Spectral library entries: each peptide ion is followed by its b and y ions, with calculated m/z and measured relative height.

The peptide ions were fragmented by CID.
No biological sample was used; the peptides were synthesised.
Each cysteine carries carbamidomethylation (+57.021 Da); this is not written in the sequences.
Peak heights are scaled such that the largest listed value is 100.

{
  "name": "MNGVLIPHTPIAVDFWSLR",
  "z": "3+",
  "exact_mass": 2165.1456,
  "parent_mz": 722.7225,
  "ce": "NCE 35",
  "data": [[246.091,3,"b_2"],[303.112,3,"b_3"],[375.235,2,"y_3"],[402.181,5,"b_4"],[461.743,1,"y_7^2"],[482.258,1,"b_9^2"],[497.261,3,"y_8^2"],[515.265,2,"b_5"],[561.314,4,"y_4"],[587.326,1,"b_11^2"],[602.330,9,"y_10^2"],[622.845,2,"b_12^2"],[628.349,4,"b_6"],[652.854,2,"y_11^2"],[672.379,4,"b_13^2"],[708.383,7,"y_5"],[769.909,53,"y_13^2"],[803.427,2,"b_15^2"],[823.410,8,"y_6"],[826.451,28,"y_14^2"],[882.993,100,"y_15^2"],[896.466,2,"b_16^2"],[922.478,4,"y_7"],[932.528,10,"y_16^2"],[961.038,39,"y_17^2"],[963.508,2,"b_9"],[993.515,4,"y_8"],[1018.060,12,"y_18^2"],[1203.652,6,"y_10"]]
}

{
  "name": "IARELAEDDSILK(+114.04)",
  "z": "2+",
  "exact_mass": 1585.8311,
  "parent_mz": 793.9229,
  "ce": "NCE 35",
  "data": [[261.156,40,"y_1"],[341.230,2,"b_3"],[374.240,51,"y_2"],[470.272,4,"b_4"],[487.324,5,"y_3"],[550.765,3,"b_10^2"],[574.356,13,"y_4"],[583.356,14,"b_5"],[607.307,3,"b_11^2"],[654.393,17,"b_6"],[663.849,4,"b_12^2"],[689.383,12,"y_5"],[701.862,6,"y_11^2"],[737.381,89,"y_12^2"],[783.436,13,"b_7"],[804.410,5,"y_6"],[898.463,22,"b_8"],[933.452,9,"y_7"],[1004.490,10,"y_8"],[1013.490,25,"b_9"],[1100.522,12,"b_10"],[1117.573,5,"y_9"],[1213.606,87,"b_11"],[1246.616,2,"y_10"],[1326.690,100,"b_12"]]
}

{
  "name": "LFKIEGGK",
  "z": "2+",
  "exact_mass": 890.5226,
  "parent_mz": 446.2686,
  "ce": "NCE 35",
  "data": [[147.113,2,"y_1"],[204.134,1,"y_2"],[261.156,26,"y_3"],[316.194,18,"b_5^2"],[344.705,3,"b_6^2"],[390.198,43,"y_4"],[502.339,8,"b_4"],[503.282,44,"y_5"],[631.381,100,"b_5"],[745.424,3,"b_7"],[778.446,14,"y_7"]]
}

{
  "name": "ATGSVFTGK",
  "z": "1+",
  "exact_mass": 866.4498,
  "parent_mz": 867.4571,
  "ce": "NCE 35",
  "data": [[305.182,36,"y_3"],[317.146,2,"b_4"],[416.214,15,"b_5"],[452.250,100,"y_4"],[551.319,26,"y_5"],[563.282,7,"b_6"],[638.351,12,"y_6"],[664.330,15,"b_7"],[695.372,56,"y_7"],[721.352,15,"b_8"],[796.420,10,"y_8"]]
}